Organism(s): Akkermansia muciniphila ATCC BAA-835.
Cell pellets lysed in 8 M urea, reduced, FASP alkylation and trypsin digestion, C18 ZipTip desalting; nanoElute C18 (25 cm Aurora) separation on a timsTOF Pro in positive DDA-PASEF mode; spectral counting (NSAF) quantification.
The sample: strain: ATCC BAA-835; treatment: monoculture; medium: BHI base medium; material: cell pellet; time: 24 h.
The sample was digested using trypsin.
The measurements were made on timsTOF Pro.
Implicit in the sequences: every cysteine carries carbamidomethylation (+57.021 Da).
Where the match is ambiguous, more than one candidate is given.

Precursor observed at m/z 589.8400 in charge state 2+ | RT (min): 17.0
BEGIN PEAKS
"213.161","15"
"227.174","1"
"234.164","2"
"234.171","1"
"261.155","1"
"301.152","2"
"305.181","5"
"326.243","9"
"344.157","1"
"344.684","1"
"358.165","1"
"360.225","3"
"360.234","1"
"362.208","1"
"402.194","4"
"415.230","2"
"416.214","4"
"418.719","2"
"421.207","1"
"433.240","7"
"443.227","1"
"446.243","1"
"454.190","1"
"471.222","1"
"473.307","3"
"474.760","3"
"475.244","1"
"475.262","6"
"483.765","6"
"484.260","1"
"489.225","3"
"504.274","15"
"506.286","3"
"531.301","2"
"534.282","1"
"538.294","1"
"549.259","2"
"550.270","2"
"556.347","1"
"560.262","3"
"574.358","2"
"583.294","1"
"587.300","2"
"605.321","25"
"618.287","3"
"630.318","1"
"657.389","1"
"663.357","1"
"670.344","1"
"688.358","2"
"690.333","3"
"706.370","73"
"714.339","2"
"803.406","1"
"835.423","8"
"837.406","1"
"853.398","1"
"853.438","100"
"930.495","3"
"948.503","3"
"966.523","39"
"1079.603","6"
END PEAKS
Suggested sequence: VLIFTTAQSAK, high
Precursor error: -4.4 ppm; From protein: Prepilin-type N-terminal cleavage/methylation domain-containing protein (Amuc_0394, B2UNC1); Residues: 204-214; Precursor neutral mass: 1177.665 Da; Stretches of unproven order: S9-K11
Fragment matches:
BEGIN PEAKS
"213.161","15" b2
"227.174","1" LI internal
"234.164","2" ?
"234.171","1" ?
"261.155","1" ?
"301.152","2" ?
"305.181","5" y3
"326.243","9" b3
"344.157","1" ?
"344.684","1" y7-18^2+
"358.165","1" ?
"360.225","3" ?
"360.234","1" ?
"362.208","1" IFT internal
"402.194","4" TTAQ internal
"415.230","2" y4-18
"416.214","4" y4-17
"418.719","2" ?
"421.207","1" FTTA internal
"433.240","7" y4
"443.227","1" ?
"446.243","1" ?
"454.190","1" ?
"471.222","1" ?
"473.307","3" b4
"474.760","3" y9-18^2+
"475.244","1" ?
"475.262","6" ?
"483.765","6" y9^2+
"484.260","1" ?
"489.225","3" ?
"504.274","15" y5
"506.286","3" ?
"531.301","2" y10-18^2+
"534.282","1" ?
"538.294","1" ?
"549.259","2" ?
"550.270","2" ?
"556.347","1" b5-18
"560.262","3" ?
"574.358","2" b5
"583.294","1" ?
"587.300","2" ?
"605.321","25" y6
"618.287","3" ?
"630.318","1" ?
"657.389","1" b6-18
"663.357","1" ?
"670.344","1" ?
"688.358","2" y7-18
"690.333","3" ?
"706.370","73" y7
"714.339","2" ?
"803.406","1" ?
"835.423","8" y8-18
"837.406","1" ?
"853.398","1" ?
"853.438","100" y8
"930.495","3" ?
"948.503","3" y9-18
"966.523","39" y9
"1079.603","6" y10
END PEAKS